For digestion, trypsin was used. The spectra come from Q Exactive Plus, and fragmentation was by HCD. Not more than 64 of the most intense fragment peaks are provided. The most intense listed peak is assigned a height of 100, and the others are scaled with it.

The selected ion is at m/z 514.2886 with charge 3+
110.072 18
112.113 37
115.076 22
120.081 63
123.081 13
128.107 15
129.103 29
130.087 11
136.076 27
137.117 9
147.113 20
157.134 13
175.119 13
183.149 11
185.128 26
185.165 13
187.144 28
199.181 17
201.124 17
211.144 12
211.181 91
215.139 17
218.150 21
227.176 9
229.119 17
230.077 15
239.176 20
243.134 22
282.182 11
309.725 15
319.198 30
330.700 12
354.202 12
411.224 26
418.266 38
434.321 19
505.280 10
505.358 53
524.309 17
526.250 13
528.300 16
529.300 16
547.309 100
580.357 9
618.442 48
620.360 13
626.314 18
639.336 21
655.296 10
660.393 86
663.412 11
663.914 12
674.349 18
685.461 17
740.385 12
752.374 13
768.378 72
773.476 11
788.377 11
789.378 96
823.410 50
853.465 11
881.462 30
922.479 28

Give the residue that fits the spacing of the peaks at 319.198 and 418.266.
Here the gap is 99.068, a match for valine (V) with its residue mass of 99.068.

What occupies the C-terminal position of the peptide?
Residue: lysine (K).

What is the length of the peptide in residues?
14 residues.

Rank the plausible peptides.
LPLAEDELLEVTAK
Conf.: secure, 99%
Alternative assignments: nothing close

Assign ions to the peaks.
129.103 (y1-H2O); 130.087 (y1-NH3); 147.113 (y1); 183.149 (a2); 201.124 (y2-NH3); 211.144 (b2); 218.150 (y2); 282.182 (int PLA); 319.198 (y3); 330.700 (y6 2+); 411.224 (int PLAE); 418.266 (y4); 524.309 (b5); 526.250 (int PLAED); 529.300 (y5-H2O); 547.309 (y5); 639.336 (b6); 655.296 (int PLAEDE); 660.393 (y6); 740.385 (a7); 768.378 (b7); 773.476 (y7); 853.465 (a8); 881.462 (b8)